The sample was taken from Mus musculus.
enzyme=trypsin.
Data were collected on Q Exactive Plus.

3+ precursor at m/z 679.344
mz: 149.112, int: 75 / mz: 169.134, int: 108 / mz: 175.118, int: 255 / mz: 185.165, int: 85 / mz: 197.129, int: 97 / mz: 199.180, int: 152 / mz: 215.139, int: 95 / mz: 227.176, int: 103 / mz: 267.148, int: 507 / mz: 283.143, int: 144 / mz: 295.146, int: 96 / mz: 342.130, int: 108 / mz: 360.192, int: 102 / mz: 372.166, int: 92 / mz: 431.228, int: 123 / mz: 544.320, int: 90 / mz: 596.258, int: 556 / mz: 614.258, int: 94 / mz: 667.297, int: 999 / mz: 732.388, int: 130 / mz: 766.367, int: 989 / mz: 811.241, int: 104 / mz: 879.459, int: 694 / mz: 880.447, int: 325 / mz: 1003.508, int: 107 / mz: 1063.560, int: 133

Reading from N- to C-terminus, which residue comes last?
R, that is, arginine.

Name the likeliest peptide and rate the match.
FFTSMPVYAIIVANFC[Carbamidomethyl]R
Confidence: secure

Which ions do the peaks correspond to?
internal PV-CO at 169.134, y1 at 175.118, internal PV at 197.129, internal II-CO at 199.180, internal II at 227.176, a2 at 267.148, b2 at 295.146, internal PVY at 360.192, internal PVYA at 431.228, y4 at 596.258, b5 at 614.258, y5 at 667.297, y6 at 766.367, y7 at 879.459, y9 at 1063.560